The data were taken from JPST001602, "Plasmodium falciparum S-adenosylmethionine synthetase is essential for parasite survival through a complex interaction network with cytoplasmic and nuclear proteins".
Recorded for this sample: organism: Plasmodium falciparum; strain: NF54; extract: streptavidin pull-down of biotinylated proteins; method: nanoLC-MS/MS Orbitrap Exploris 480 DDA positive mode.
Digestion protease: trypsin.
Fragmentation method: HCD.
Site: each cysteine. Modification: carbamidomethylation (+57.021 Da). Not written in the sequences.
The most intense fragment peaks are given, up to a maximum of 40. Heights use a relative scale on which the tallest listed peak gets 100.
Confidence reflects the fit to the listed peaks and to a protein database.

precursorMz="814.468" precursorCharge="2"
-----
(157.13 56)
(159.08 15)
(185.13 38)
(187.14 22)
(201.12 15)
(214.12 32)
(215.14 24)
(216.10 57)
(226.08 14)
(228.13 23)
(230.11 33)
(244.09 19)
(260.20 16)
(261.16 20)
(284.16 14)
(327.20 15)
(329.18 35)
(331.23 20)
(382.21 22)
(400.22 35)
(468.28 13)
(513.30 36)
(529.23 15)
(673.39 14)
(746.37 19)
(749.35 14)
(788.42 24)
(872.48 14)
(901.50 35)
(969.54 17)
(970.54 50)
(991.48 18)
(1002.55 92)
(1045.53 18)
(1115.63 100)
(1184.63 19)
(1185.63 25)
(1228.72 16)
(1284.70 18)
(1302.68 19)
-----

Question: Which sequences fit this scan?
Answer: AITNILTIDENVAIK
Confidence in the match: 99%

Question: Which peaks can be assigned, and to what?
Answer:
* 260.20 = y2
* 331.23 = y3
* 673.39 = y6
* 788.42 = y7
* 901.50 = y8
* 1002.55 = y9
* 1115.63 = y10
* 1228.72 = y11
* 185.13 = b2
* 400.22 = b4
* 513.30 = b5
* 382.21 = b4-H2O
* 157.13 = a2
* 187.14 = int. IT-CO
* 214.12 = int. NV
* 215.14 = int. IT
* 216.10 = int. TN
* 226.08 = int. EN-H2O
* 228.13 = int. NI
* 244.09 = int. EN
* 329.18 = int. ITN

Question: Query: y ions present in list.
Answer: y2, y3, y6, y7, y8, y9, y10 and y11.